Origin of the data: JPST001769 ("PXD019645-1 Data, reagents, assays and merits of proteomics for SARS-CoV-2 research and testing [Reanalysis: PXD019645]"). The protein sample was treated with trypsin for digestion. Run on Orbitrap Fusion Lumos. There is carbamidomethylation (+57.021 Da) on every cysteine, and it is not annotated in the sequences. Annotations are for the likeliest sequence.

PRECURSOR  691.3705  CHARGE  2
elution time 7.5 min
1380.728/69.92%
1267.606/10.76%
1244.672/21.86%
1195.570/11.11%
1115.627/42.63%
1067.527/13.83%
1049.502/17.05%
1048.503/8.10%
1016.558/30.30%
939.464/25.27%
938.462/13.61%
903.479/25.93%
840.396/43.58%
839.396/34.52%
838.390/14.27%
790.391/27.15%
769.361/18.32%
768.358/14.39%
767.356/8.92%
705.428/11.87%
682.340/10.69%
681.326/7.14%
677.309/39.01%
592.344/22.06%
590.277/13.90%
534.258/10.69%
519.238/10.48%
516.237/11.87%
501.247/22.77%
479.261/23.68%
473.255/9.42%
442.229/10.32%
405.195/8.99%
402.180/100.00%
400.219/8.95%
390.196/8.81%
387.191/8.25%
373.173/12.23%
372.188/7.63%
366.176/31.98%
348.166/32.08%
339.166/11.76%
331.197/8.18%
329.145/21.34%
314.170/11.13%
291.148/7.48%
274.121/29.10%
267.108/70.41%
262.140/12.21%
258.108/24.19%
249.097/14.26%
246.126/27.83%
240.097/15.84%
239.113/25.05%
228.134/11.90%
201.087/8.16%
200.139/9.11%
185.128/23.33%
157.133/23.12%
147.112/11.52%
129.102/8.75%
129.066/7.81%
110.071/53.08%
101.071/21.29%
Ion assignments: 147.11 = y1 +K; 262.14 = y2 +D; 390.20 = y3 +Q; 519.24 = y4 +E; 590.28 = y5 +A; 677.31 = y6 +S; 790.39 = y7 +I; 903.48 = y8 +L; 1016.56 = y9 +L; 1115.63 = y10 +V; 1244.67 = y11 +E; 267.11 = b2 +HE; 366.18 = b3 +V; 479.26 = b4 +L; 592.34 = b5 +L; 705.43 = b6 +I; 129.10 = y1-H2O; 372.19 = y3-H2O; 373.17 = y3-NH3; 249.10 = b2-H2O; 348.17 = b3-H2O; 239.11 = a2; 201.09 = int AE; 240.10 = int EQ-H2O; 258.11 = int EQ; 329.15 = int AEQ; 101.07 = immonium Q; 110.07 = immonium H
Candidate peptides:
1) HEVLLISAEQDK (99%)
Modified residues: none; Formula: C60H100N16O21; Calculated mass: 1380.7249 Da; Neutral mass: 1380.726 Da; Order taken from the database: none